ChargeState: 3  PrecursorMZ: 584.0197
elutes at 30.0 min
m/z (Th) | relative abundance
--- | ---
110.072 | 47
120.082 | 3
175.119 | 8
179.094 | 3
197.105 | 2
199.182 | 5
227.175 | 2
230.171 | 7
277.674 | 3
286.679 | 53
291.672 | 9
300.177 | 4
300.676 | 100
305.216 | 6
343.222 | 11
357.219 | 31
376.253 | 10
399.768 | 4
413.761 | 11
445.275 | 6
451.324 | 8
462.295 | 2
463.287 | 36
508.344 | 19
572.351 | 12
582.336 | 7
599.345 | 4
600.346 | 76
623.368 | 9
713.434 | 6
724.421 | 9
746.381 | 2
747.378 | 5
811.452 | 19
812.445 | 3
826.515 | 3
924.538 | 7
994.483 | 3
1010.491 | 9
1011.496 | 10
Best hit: (+304.21)-ASHILISTDGK(+304.21)
Match confidence: 0.99
Calculated mass: 1749.0282 Da
Explained intensity: 76%
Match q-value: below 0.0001
From protein: STE20-related kinase adapter protein alpha (Strada, Q3UUJ4)
Residues: 198-208
Protein's organism: Mus musculus
Identified fragments: 451.32: y1+ +K(+304.21), 508.34: y2+ +G, 623.37: y3+ +D, 724.42: y4+ +T, 811.45: y5+ +S, 924.54: y6+ +I, 376.25: b1+ +(+304.21)-A, 463.29: b2+ +S, 600.35: b3+ +H, 300.68: b3++, 713.43: b4+ +I, 357.22: b4++, 826.52: b5+ +L, 413.76: b5++, 445.28: b2-H2O+, 582.34: b3-H2O+, 291.67: b3-H2O++, 572.35: a3+, 199.18: IL-CO internal, 227.18: IL internal, 110.07: imm(H), 305.22: cleaved tag

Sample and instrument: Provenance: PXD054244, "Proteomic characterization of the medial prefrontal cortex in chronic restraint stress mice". This one is from Mus musculus. The enzyme used for digestion was trypsin. The spectra were recorded on Orbitrap Fusion Lumos.